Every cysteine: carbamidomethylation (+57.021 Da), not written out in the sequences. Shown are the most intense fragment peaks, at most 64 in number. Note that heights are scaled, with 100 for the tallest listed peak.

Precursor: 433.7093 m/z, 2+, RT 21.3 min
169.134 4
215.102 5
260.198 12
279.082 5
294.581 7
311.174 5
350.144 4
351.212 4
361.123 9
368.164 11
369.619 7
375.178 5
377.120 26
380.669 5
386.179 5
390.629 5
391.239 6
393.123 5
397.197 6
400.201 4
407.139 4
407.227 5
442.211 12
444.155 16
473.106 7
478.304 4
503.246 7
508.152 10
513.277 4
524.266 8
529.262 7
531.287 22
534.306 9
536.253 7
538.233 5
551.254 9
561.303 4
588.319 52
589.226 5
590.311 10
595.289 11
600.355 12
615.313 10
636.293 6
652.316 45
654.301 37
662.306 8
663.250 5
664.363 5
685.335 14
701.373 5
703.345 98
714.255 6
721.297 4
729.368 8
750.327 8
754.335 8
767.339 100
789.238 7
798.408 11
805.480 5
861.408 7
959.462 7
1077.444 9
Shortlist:
- VDGGM[+15.9949]MLK | tentative
- VDGGMM[+15.9949]LK | doubtful
Source protein: Large ribosomal subunit protein uL22 (rplV, A5FMZ5); Protein positions: 96-103; Protein's organism: Flavobacterium johnsoniae; Measured neutral mass: 865.404 Da
Peaks accounted for (best match): 215.10 (b2+) | 260.20 (y2+) | 391.24 (y3+) | 393.12 (GGM[+15.9949]M internal) | 588.32 (y6-CH4SO+) | 595.29 (y5+) | 652.32 (y6+) | 703.35 (y7-CH4SO+) | 750.33 (y7-NH3+) | 767.34 (y7+)

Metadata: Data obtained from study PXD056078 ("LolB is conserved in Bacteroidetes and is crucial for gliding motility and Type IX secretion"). Biological source: Flavobacterium johnsoniae. Proteins were proteolysed with trypsin. Run on timsTOF Pro.